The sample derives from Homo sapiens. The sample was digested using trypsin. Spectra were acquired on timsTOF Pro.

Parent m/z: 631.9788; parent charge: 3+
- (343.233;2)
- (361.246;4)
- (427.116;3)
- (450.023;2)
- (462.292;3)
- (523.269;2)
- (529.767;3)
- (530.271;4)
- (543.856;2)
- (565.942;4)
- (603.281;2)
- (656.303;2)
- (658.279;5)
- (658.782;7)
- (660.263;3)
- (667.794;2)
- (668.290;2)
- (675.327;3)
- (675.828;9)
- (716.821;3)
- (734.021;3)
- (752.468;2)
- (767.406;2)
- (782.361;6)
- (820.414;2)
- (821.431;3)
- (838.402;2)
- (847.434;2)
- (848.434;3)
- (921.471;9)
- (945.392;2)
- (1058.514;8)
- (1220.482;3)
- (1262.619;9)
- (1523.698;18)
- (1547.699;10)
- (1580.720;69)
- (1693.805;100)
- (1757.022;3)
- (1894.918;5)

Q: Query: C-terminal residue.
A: The residue is lysine (K).

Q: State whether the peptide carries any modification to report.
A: Yes, it has propionamide on C5 and propionamide on C12.

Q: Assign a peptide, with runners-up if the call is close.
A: TVIGC[+71.0371]SGFHGDC[+71.0371]LTLTK - 99%

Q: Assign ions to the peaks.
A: 343.233 is y(3)-H2O+ | 361.246 is y(3)+ | 462.292 is y(4)+ | 529.767 is y(9)++ | 530.271 is y(9)++ M+1 | 675.327 is y(12)++ | 716.821 is b(13)++ | 838.402 is y(15)-H2O++ | 921.471 is y(8)+ | 1262.619 is y(11)+ | 1523.698 is y(13)+ | 1580.720 is y(14)+ | 1693.805 is y(15)+

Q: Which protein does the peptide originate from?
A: Proteasome subunit beta type-1 (PSMB1, P20618), residues 78 to 94.